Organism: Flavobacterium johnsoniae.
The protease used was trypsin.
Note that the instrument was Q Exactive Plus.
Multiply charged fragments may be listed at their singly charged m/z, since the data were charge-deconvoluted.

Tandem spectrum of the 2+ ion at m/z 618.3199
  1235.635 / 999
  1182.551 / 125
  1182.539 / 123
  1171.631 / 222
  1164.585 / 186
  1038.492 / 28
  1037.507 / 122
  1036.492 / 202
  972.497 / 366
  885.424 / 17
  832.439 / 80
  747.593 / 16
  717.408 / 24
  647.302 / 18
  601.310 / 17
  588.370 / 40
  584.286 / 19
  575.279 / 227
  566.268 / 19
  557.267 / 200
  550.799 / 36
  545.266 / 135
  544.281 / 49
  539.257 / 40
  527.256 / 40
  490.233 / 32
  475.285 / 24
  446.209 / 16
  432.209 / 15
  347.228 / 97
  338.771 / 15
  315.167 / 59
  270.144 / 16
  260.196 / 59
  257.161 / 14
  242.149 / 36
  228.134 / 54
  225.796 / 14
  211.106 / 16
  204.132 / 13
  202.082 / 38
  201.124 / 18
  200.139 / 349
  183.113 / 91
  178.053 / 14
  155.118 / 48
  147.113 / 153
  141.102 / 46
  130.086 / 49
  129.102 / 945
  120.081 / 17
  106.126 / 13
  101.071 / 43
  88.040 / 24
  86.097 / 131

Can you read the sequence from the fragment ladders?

Neutral mass 1234.625 Da (precursor m/z 618.3199, 2+).

Reading the y ions from the C-terminus, with water plus a proton (19.018) as the start:
y1 147.113: +128.095 = K
y2 260.196: +113.083 = L/I
y3 347.228: +87.032 = S
y4 475.285: +128.057 = Q
y5 588.370: +113.085 = L/I
y6 717.408: +129.038 = E
y7 832.439: +115.031 = D
y9 1036.492: +204.053 = tentatively G + M(+15.99), order unknown
y10 1164.585: +128.093 = K
Last y ion to whole peptide (MH+): 71.05 = A

For the b series, read from the N-terminus and start from a proton (1.007):
b2 200.139: +199.132 = tentatively A + K, order unknown
b3 257.161: +57.022 = G

Joining the ladders at b 257.161 and y 832.439: 147.04 = M(+15.99)

The matching peptide is AKGM[Oxidation]DELQSLK; 1234.623 Da is its calculated mass. The ladders do not distinguish L from I.

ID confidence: secure, 99%
Matched peaks: y1 (147.113) | y2 (260.196) | y3 (347.228) | y4 (475.285) | y5 (588.370) | y6 (717.408) | y7 (832.439) | y9 (1036.492) | y10 (1164.585) | b2 (200.139) | b3 (257.161) | b10^2 (545.266) | y1-H2O (129.102) | y1-NH3 (130.086) | y9-CH4SO (972.497) | b2-NH3 (183.113) | Imm-L/I (86.097) | Imm-D (88.040) | Imm-Q (101.071)